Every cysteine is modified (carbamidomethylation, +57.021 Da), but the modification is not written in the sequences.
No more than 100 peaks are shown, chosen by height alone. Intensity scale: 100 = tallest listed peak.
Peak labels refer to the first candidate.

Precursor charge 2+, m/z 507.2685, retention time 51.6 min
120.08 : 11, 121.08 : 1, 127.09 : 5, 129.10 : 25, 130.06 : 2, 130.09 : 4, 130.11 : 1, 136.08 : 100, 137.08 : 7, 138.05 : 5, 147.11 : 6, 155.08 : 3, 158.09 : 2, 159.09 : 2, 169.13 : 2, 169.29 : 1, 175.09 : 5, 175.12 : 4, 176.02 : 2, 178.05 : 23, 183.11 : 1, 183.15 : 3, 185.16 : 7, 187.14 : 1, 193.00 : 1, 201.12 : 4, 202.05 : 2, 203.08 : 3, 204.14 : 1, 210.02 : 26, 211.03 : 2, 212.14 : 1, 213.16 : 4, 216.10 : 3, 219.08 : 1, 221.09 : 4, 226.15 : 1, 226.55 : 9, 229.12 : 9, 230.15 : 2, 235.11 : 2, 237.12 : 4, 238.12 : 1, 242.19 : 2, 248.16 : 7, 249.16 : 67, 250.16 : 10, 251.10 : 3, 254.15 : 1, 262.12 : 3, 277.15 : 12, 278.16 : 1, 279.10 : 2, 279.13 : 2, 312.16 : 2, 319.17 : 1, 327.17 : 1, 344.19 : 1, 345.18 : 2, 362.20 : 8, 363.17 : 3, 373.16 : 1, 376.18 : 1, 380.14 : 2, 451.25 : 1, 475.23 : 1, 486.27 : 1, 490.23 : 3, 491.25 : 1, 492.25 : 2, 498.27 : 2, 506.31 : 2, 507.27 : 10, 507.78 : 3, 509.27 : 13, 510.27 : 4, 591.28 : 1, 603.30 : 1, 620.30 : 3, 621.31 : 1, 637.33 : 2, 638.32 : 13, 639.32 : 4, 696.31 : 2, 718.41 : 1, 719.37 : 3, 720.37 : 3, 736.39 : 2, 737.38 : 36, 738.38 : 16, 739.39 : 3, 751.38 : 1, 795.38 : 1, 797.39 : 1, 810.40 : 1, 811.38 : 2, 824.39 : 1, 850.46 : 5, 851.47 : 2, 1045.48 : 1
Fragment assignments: 147.11: y1, 248.16: y2, 362.20: y3, 509.27: y4, 638.32: y5, 737.38: y6, 850.46: y7, 277.15: b2, 129.10: y1-H2O, 130.09: y1-NH3, 230.15: y2-H2O, 344.19: y3-H2O, 345.18: y3-NH3, 620.30: y5-H2O, 719.37: y6-H2O, 249.16: a2, 498.27: p-H2O++, 507.27: p++, 185.16: int. IV-CO, 201.12: int. VE-CO, 213.16: int. IV, 216.10: int. NT, 229.12: int. VE, 262.12: int. FN, 363.17: int. FNT, 120.08: immonium F, 136.08: immonium Y, 121.08: immonium F isotope, 130.11: y1-H2O isotope, 137.08: immonium Y isotope, 250.16: a2 isotope, 278.16: b2 isotope, 507.78: p++ isotope, 510.27: y4 isotope, 639.32: y5 isotope, 738.38: y6 isotope, 739.39: y6 2nd isotope, 851.47: y7 isotope
Candidate peptides:
- YIVEFNTK: very high
Modified residues: none | Calculated monoisotopic mass: 1012.5229 Da | Matched intensity: 71% | Backbone bonds with an ion: 7 of 7 | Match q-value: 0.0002 | Source protein: Uncharacterized protein (Ferpe_0443, H9UAP0) | Position in protein: 477-484 | Protein's organism: Fervidobacterium pennivorans | Residues whose order the peaks leave open: none

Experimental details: Organism(s): Fervidobacterium pennivorans DSM 9078. Sample conditions: strain: DSM 9078; genome: CP003260. The protease here was trypsin. Spectra were acquired on Orbitrap Exploris 480.